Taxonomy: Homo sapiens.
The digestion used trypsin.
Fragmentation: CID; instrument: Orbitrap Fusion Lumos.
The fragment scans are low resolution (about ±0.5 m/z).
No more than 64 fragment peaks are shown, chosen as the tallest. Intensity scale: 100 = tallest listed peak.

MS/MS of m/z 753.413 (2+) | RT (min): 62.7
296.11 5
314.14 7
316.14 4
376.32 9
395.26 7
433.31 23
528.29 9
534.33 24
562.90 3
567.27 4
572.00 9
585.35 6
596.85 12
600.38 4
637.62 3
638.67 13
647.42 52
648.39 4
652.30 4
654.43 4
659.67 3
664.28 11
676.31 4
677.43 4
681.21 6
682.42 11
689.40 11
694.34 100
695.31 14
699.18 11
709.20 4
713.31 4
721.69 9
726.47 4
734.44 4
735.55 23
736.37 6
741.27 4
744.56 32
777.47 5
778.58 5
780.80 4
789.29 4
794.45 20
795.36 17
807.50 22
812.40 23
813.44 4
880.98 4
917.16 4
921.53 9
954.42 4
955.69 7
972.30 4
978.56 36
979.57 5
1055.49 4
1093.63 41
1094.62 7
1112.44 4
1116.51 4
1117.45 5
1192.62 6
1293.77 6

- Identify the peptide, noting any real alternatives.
  VITVDGNIC[+57.0215]TGK[+229.1629] (confidence 99%)

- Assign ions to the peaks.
  376.32 is y1+ +K[+229.1629], 433.31 is y2+ +G, 534.33 is y3+ +T, 694.34 is y4+ +C[+57.0215], 807.50 is y5+ +I, 921.53 is y6+ +N, 978.56 is y7+ +G, 1093.63 is y8+ +D, 1192.62 is y9+ +V, 596.85 is y9++, 1293.77 is y10+ +T, 647.42 is y10++, 314.14 is b3+ +VIT, 528.29 is b5+ +VD, 585.35 is b6+ +G, 812.40 is b8+ +NI, 676.31 is y4-H2O+, 677.43 is y4-NH3+, 296.11 is b3-H2O+, 395.26 is b4-H2O+, 567.27 is b6-H2O+, 682.42 is b7-NH3+, 794.45 is b8-H2O+, 954.42 is b9-H2O+, 1055.49 is b10-H2O+, 744.56 is p-H2O++, 695.31 is y4+ isotope, 813.44 is b8+ isotope, 979.57 is y7+ isotope, 1094.62 is y8+ isotope

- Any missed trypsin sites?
  There are none.